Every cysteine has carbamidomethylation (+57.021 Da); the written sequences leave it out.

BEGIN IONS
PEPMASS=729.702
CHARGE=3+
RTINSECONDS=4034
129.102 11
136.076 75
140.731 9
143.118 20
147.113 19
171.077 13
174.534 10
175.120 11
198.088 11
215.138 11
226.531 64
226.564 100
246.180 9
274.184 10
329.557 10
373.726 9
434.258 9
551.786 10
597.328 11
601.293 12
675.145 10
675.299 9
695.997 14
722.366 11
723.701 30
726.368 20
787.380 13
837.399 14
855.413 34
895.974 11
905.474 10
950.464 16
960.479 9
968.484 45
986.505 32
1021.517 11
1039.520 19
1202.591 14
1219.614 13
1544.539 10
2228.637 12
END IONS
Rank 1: QSGIGRELGSYALEEYTSVK
Conf.: secure, 99%
Modifications: none | Formula: C95H151N25O34 | Monoisotopic mass: 2186.0855 Da | Source protein: Aldehyde dehydrogenase domain-containing protein (FOMPIDRAFT_1168103, S8DXK2) | Stretches of unproven order: Q1-S2, G3-S10, T17-S18
Fragment matches: 129.10 (y1-H2O) | 136.08 (immonium Y) | 147.11 (y1) | 198.09 (b2-H2O) | 246.18 (y2) | 434.26 (y4) | 597.33 (y5) | 601.29 (b12-H2O(2+)) | 722.37 (b14-H2O(2+)) | 723.70 (parent-H2O(3+)) | 726.37 (y6) | 787.38 (b15-NH3(2+)) | 837.40 (y7-H2O) | 855.41 (y7) | 950.46 (y8-H2O) | 968.48 (y8) | 986.51 (y18(2+)) | 1021.52 (y9-H2O) | 1039.52 (y9) | 1202.59 (y10) | 1219.61 (b12)

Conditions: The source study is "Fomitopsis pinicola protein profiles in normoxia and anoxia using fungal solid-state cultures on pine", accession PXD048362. The material is from Fomitopsis pinicola. Cleavage enzyme: trypsin. The instrument in this experiment was Orbitrap Exploris 480.